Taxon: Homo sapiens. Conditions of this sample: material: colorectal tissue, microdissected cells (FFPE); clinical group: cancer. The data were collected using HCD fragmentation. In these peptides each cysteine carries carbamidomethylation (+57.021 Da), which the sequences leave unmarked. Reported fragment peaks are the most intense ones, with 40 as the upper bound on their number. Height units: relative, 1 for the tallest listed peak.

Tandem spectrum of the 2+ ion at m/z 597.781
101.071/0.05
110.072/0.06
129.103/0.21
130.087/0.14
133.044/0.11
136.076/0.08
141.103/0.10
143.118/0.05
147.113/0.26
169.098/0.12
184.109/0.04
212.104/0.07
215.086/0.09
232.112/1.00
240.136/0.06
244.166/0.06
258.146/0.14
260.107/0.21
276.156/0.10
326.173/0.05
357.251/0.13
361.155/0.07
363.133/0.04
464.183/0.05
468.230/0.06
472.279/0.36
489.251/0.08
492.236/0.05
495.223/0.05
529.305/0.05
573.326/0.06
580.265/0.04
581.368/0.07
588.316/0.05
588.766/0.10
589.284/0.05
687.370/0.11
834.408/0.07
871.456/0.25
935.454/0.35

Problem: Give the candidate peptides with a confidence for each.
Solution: CVTM[Oxidation]NTPVEK, near certain

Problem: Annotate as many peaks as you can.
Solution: 129.103: y1-H2O | 130.087: y1-NH3 | 133.044: a1 | 147.113: y1 | 232.112: a2 | 258.146: y2-H2O | 260.107: b2 | 276.156: y2 | 326.173: internal PVE | 361.155: b3 | 363.133: internal TM[Oxidation]N | 464.183: internal TM[Oxidation]NT | 468.230: y8++ | 472.279: y4 | 573.326: y5 | 687.370: y6 | 834.408: y7 | 871.456: y8-CH4SO | 935.454: y8

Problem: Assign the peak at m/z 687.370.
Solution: It is y6 at m/z 687.370: the last 6 residues (NTPVEK), charge 1+.